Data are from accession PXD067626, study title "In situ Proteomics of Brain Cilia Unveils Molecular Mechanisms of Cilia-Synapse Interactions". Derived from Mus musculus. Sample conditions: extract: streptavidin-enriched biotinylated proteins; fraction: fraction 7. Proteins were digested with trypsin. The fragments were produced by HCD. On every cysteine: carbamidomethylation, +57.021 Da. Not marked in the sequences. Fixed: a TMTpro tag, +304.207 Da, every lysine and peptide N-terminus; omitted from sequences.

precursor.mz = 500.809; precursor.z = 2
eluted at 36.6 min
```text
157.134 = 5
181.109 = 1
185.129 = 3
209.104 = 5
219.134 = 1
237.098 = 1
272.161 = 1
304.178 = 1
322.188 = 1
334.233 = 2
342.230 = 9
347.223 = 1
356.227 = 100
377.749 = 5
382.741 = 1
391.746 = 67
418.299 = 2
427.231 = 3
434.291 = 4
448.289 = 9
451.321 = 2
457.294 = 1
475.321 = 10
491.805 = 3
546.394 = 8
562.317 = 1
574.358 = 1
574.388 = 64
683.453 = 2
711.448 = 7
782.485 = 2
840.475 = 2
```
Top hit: LGVHALS (prob. 0.99)
Mods: only the fixed ones; Calculated mass: 999.6038 Da; Explained intensity: 91%; Bonds covered: 6 of 6; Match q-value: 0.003; Measured neutral mass: 999.603 Da; Order taken from the database: none
Identified fragments:
```text
157.134 = 5 [internal AL-CO]
181.109 = 1 [internal HA-CO]
185.129 = 3 [internal AL]
209.104 = 5 [internal HA]
219.134 = 1 [y2]
237.098 = 1 [none]
272.161 = 1 [y3-H2O]
304.178 = 1 [none]
322.188 = 1 [internal HAL]
334.233 = 2 [none]
342.230 = 9 [none]
347.223 = 1 [b4-H2O++]
356.227 = 100 [b4++]
377.749 = 5 [none]
382.741 = 1 [b5-H2O++]
391.746 = 67 [b5++]
418.299 = 2 [b1]
427.231 = 3 [y4]
434.291 = 4 [none]
448.289 = 9 [b6++]
451.321 = 2 [none]
457.294 = 1 [none]
475.321 = 10 [b2]
491.805 = 3 [parent-H2O++]
546.394 = 8 [a3]
562.317 = 1 [none]
574.358 = 1 [none]
574.388 = 64 [b3]
683.453 = 2 [a4]
711.448 = 7 [b4]
782.485 = 2 [b5]
840.475 = 2 [none]
```